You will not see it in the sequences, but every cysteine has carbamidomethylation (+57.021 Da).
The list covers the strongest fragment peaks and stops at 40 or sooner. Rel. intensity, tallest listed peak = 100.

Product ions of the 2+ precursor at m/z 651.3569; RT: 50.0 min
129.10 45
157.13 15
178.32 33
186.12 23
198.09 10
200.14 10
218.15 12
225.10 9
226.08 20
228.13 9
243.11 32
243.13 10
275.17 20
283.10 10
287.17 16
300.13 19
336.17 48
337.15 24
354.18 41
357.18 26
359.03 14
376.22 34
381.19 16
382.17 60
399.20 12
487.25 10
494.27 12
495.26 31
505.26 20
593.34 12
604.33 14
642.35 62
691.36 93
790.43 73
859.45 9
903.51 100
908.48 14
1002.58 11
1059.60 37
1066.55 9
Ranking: {"QNGVLVSVETGKA": 0.99}
Formula: C55H96N16O20
Monoisotopic mass: 1300.6987 Da
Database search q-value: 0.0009
Termini: one end was not made by the enzyme
Explained peaks: y9 at 903.51; y7 at 691.36; y8 at 790.43; precursor-H2O(2+) at 642.35; b4-NH3 at 382.17; y11 at 1059.60; y4 at 376.22; b2 at 243.11; b5-NH3 at 495.26; int GK at 186.12; y5 at 505.26; b2-NH3 at 226.08; y3 at 275.17; b3 at 300.13; b4-H2O at 381.19; int TGK at 287.17; y6 at 604.33; b9-H2O at 908.48; b4 at 399.20; y2 at 218.15; b5-H2O at 494.27; b6-H2O at 593.34; y10 at 1002.58; b3-NH3 at 283.10; y2-H2O at 200.14; y5-H2O at 487.25; b2-H2O at 225.10; b11-H2O at 1066.55

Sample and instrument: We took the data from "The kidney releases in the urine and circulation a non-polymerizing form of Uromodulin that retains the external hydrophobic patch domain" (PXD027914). Recorded for this sample: organism: Homo sapiens; method: Orbitrap Fusion Lumos, trypsin digest, EThcD. The sample was digested using trypsin. The technique used to fragment the peptides was HCD.